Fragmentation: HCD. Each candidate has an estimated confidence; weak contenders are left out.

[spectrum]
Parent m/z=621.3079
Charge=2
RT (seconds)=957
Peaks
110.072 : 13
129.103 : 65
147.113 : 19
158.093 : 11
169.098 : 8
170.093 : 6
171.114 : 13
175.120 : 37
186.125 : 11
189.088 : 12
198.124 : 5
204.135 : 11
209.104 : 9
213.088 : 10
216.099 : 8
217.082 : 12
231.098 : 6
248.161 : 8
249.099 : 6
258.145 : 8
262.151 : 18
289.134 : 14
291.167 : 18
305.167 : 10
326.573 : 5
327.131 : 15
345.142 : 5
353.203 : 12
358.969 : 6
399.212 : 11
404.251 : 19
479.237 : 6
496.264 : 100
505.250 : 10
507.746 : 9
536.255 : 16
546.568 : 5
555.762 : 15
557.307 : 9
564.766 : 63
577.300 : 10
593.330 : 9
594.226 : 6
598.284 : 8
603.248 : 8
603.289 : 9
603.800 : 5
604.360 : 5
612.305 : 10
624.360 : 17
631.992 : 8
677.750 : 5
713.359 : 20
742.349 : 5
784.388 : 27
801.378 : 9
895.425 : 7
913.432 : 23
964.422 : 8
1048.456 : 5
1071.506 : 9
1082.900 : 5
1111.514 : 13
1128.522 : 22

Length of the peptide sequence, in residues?
Length: 11 residues.

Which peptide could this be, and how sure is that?
1) IGGTEC(cam)KPHSR | 0.99

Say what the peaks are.
- 110.07: imm H
- 158.09: y1-NH3
- 171.11: b2
- 175.12: y1
- 213.09: internal TE-H2O
- 216.10: internal GGT
- 231.10: internal TE
- 262.15: y2
- 289.13: internal C(cam)K
- 345.14: internal GGTE
- 399.21: y3
- 479.24: y4-NH3
- 496.26: y4
- 507.75: y8^2
- 536.26: y9^2
- 555.76: y10-H2O^2
- 564.77: y10^2
- 612.31: precursor-H2O^2
- 624.36: y5
- 784.39: y6
- 895.43: y7-H2O
- 913.43: y7
- 1071.51: y9
- 1128.52: y10